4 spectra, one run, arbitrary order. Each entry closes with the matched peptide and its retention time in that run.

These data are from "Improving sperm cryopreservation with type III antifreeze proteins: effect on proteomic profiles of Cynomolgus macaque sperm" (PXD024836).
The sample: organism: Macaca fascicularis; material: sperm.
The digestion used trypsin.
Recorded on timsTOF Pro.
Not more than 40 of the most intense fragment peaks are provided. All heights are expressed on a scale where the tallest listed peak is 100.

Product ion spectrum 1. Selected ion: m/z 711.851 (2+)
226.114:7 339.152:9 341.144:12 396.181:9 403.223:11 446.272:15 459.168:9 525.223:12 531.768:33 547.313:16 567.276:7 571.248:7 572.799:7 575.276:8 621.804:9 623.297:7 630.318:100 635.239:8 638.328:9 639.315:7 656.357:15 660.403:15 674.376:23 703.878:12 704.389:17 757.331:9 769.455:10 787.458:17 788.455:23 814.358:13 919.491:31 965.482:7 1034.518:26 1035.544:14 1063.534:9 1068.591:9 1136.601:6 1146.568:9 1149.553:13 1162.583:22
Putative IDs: {"YPQDMQLTWLK": "99%"}
What each peak is: internal PQ 226.114; y3 446.272; y4 547.313; y10-NH3 2+ 621.804; y10 2+ 630.318; b5 635.239; y5 660.403; y6 788.455; y7 919.491; y8 1034.518; y9 1162.583
tR = 52.2 min

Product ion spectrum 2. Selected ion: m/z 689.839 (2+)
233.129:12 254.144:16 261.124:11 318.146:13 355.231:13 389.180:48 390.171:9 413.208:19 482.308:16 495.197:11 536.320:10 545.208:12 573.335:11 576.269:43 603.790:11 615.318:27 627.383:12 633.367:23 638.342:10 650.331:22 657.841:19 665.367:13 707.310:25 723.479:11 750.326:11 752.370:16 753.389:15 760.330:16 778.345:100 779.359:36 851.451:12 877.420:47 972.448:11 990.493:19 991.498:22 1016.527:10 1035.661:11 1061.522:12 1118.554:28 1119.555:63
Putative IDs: {"M(+15.99)LGALVAMYEHK": "99%"}
What each peak is: a2 233.129; b3-CH4SO 254.144; b2 261.124; b3 318.146; internal LGAL 355.231; b4 389.180; y3 413.208; y4 576.269; precursor-CH4SO 2+ 657.841; y5 707.310; y6-H2O 760.330; y6 778.345; y7 877.420; y8 990.493; y8 isotope 991.498; y9 1061.522; y10 1118.554
tR = 33.4 min

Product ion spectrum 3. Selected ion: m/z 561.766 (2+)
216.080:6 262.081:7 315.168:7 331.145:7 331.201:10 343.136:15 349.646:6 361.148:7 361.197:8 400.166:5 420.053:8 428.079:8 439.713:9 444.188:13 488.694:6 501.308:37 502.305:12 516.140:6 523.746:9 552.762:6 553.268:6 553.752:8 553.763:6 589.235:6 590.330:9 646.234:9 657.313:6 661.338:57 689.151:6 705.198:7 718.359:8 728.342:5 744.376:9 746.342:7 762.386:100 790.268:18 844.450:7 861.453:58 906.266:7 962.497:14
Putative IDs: {"C(+57.02)TVTC(+57.02)GIGVR": "99%"}
What each peak is: b2 262.081; y3 331.201; b3-H2O 343.136; b3 361.148; b4-H2O 444.188; y5 501.308; precursor-H2O 2+ 552.762; precursor-H2O 2+ isotope 553.268; y6 661.338; y7-H2O 744.376; y7 762.386; y8 861.453; y9 962.497
tR = 51.8 min

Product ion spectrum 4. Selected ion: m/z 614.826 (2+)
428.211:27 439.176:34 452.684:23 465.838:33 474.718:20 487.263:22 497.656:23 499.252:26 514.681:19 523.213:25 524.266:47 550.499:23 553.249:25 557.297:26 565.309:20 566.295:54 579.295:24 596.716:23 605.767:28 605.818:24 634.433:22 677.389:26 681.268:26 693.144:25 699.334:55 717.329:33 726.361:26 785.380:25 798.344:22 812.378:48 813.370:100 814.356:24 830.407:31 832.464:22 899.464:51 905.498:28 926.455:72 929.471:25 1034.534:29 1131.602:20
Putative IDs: {"PPEDIFNLVGK": "99%"}
What each peak is: b4 439.176; y10-H2O 2+ 557.297; y10 2+ 566.295; precursor-H2O 2+ 605.818; y6 677.389; b6 699.334; b7 813.370; y8 905.498; b8 926.455; y9 1034.534; y10 1131.602
tR = 63.6 min